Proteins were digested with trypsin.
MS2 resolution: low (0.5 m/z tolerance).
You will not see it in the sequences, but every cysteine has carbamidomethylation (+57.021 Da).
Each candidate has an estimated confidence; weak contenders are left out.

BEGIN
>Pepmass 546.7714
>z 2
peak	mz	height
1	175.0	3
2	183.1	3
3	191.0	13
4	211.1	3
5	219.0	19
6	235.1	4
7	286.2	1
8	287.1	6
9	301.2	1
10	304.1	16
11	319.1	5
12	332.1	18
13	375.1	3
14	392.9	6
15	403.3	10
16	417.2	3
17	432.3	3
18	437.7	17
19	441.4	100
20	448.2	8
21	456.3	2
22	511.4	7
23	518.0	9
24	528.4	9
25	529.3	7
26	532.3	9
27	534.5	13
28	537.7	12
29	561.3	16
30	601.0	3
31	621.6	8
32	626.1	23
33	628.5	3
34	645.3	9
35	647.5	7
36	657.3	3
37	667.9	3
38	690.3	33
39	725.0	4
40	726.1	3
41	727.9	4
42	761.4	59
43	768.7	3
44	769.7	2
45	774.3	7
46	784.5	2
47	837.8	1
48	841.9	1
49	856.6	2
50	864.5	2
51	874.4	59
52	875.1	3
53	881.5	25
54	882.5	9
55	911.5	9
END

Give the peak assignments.
  319.1 y2 +HY
  448.2 y3 +E
  561.3 y4 +L
  690.3 y5 +E
  761.4 y6 +A
  874.4 y7 +L
  437.7 y7²⁺
  511.4 y8²⁺ +F
  219.0 b2 +AF
  332.1 b3 +L
  403.3 b4 +A
  532.3 b5 +E
  645.3 b6 +L
  774.3 b7 +E
  911.5 b8 +H
  301.2 y2-H2O
  191.0 a2
  304.1 a3
  537.7 parent-H2O²⁺

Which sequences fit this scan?
AFLAELEHY
Estimated confidence: 99%

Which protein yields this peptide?
Uncharacterized protein (NWMN_2036, A0A0H3K9T3), residues 389 to 397.